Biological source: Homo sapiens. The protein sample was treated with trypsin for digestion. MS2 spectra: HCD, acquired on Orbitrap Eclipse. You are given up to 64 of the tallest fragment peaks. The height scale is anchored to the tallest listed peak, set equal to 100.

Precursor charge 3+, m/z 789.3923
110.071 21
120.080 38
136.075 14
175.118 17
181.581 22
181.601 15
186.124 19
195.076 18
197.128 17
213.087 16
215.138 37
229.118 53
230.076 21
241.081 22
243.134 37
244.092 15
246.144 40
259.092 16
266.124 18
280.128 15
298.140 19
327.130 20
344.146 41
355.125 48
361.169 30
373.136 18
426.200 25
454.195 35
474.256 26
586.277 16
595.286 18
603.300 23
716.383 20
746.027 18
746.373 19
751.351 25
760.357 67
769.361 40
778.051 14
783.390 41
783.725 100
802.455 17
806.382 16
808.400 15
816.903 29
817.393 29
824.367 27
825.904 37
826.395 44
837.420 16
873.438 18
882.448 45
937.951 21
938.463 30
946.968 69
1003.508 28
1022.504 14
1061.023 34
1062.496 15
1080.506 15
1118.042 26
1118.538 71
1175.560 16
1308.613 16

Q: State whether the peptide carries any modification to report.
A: Yes. To report: deamidation on N18.

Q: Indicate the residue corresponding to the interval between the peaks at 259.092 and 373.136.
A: The spacing of 114.044 matches asparagine (N), whose residue mass is 114.043.

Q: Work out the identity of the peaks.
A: y2 (246.144); y3 (361.169); y4 (474.256); y5 (603.300); y6 (716.383); b2 (259.092); b3 (373.136); b7²⁺ (426.200); b9 (1080.506); b11 (1308.613); b13²⁺ (769.361); b14²⁺ (825.904); b15²⁺ (882.448); b16²⁺ (946.968); b17²⁺ (1003.508); b18²⁺ (1061.023); b19²⁺ (1118.042); y2-NH3 (229.118); y3-NH3 (344.146); y5-NH3 (586.277); b2-H2O (241.081); b3-H2O (355.125); b4-H2O (454.195); b9-H2O (1062.496); b10-H2O (1175.560); b13-H2O²⁺ (760.357); b14-H2O²⁺ (816.903); b14-NH3²⁺ (817.393); b15-H2O²⁺ (873.438); b16-H2O²⁺ (937.951); b16-NH3²⁺ (938.463); precursor-H2O³⁺ (783.390); precursor-NH3³⁺ (783.725); internal-TL-H2O (197.128); internal-TL (215.138); internal-N[Deamidated]N (230.076); internal-EI (243.134); internal-EN (244.092); internal-HQ (266.124); H immonium (110.071)

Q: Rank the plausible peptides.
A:
  EENVEIHQTLDQTLLELN[Deamidated]NL, 0.95

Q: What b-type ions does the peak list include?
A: b2, b3, b7, b9, b11, b13, b14, b15, b16, b17, b18 and b19.